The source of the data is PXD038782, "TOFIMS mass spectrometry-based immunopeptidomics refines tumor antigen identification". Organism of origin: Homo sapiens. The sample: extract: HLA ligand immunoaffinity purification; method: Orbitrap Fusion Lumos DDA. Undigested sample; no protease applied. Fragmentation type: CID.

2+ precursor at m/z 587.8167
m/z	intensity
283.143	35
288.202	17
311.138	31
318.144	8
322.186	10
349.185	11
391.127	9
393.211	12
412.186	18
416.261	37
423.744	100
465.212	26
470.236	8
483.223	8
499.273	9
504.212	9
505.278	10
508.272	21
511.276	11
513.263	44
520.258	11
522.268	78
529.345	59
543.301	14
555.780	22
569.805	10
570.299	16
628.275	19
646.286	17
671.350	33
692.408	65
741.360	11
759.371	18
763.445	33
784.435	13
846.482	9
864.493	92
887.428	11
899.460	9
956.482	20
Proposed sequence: FYTAYLQRL [99%]
Precursor mass error: +0.5 ppm; Intensity explained: 74%; Organism: Homo sapiens; Order not shown by the fragments: F1-Y2
Fragment assignments:
283.143	35	a2
288.202	17	y2
311.138	31	b2
318.144	8	?
322.186	10	?
349.185	11	?
391.127	9	?
393.211	12	?
412.186	18	b3
416.261	37	y3
423.744	100	y7-18^2
465.212	26	b4-18
470.236	8	?
483.223	8	b4
499.273	9	?
504.212	9	?
505.278	10	y8-18^2
508.272	21	?
511.276	11	?
513.263	44	b8-18^2
520.258	11	?
522.268	78	b8^2
529.345	59	y4
543.301	14	?
555.780	22	?
569.805	10	?
570.299	16	?
628.275	19	b5-18
646.286	17	b5
671.350	33	?
692.408	65	y5
741.360	11	b6-18
759.371	18	b6
763.445	33	y6
784.435	13	?
846.482	9	y7-18
864.493	92	y7
887.428	11	b7
899.460	9	?
956.482	20	?